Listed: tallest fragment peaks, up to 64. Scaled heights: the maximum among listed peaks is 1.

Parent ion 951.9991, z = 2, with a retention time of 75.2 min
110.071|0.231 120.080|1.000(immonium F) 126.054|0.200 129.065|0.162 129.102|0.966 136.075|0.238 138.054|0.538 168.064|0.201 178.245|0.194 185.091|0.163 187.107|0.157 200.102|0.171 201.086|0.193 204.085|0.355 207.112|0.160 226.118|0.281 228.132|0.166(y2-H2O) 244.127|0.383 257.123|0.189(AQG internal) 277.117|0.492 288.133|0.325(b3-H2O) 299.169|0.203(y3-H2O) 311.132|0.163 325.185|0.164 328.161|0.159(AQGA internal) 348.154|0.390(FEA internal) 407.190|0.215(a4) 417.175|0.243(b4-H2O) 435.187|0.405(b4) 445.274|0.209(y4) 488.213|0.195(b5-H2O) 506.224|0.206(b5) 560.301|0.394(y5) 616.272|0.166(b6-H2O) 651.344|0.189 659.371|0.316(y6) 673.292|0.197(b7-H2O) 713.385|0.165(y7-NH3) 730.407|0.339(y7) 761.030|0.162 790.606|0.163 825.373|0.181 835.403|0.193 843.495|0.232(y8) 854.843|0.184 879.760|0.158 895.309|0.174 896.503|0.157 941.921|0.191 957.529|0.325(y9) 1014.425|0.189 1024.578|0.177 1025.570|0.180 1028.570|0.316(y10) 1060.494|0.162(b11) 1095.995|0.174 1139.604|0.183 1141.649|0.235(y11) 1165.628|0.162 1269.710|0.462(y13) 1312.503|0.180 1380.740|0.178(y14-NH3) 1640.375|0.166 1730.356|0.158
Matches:
1. ASFEAQGALANIAVDKANL [secure]
Modified residues: none
Molecular formula: C83H135N23O28
Calculated monoisotopic mass: 1901.9847 Da
Error: -0.5 ppm
Backbone bonds with an ion: 11 of 18
From protein: HLA class II histocompatibility antigen, DR alpha chain (HLA-DRA, P01903)
Position in protein: 77-95
Taxon: Homo sapiens
Measured neutral mass: 1901.984 Da
Order taken from the database: A1-E4, G7-A8, K16-L19

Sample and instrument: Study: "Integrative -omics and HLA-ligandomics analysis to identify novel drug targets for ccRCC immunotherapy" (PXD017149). Origin (species): Homo sapiens. Sample conditions: material: tumor tissue; clinical group: clear cell renal cell carcinoma; extract: HLA class II peptides (Tü39 and L243 immunoprecipitation). Undigested sample; no protease applied. The spectra come from LTQ Orbitrap, and fragmentation was by HCD.